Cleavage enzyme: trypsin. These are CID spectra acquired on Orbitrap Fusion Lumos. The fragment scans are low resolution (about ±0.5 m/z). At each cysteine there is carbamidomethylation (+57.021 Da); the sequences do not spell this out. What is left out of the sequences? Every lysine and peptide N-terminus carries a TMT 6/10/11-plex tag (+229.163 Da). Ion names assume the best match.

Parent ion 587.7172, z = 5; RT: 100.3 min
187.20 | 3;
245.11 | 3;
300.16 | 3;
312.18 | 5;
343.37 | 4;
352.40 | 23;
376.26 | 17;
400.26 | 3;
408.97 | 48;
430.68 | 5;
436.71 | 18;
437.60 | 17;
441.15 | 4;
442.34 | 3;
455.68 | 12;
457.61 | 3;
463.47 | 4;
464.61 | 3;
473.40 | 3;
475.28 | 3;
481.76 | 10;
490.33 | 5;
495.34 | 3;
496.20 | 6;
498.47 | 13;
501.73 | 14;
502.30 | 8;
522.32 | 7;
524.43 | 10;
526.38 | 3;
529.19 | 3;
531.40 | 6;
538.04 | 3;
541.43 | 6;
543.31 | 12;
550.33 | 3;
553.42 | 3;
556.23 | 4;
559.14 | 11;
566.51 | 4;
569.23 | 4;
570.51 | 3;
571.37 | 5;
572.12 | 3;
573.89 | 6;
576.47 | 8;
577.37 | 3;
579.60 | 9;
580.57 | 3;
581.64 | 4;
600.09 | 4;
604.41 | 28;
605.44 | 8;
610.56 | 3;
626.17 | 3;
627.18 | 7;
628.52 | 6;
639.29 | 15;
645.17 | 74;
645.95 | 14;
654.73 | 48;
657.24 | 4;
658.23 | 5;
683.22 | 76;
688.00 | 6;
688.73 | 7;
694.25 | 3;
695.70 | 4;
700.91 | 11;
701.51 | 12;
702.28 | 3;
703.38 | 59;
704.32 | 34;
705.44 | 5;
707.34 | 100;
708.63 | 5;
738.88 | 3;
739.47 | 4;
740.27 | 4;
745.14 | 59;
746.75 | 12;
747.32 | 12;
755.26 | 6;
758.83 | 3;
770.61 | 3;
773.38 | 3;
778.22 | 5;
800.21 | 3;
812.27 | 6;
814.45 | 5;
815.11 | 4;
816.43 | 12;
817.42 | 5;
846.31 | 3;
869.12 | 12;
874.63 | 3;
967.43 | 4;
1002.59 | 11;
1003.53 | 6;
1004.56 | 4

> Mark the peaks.
y2 +HR 312.18
y4 +PI 522.32
y12^2 654.73
y12^3 436.71
y13^2 +G 683.22
y13^3 455.68
y14^2 +Q 746.75
y14^3 498.47
y16^2 +DE 869.12
y18^3 +PV 645.17
y20^3 +GE 707.34
y21^3 +L 745.14
b1 +I 343.37
b2 +F 490.33
b3 +N 604.41
b4 +V 703.38
b4^2 352.40
b5 +L 816.43
b5^2 408.97
b7 +GE 1002.59
b3 iso1 605.44
b4 iso1 704.32
b5 iso1 817.42
b7 iso1 1003.53

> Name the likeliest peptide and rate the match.
IFNVLGEPVDEQGPVNTTTTAPIHR
Assignment confidence: 99%

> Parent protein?
ATP synthase subunit beta (atpB, B1X3Z5), residues 102 to 126.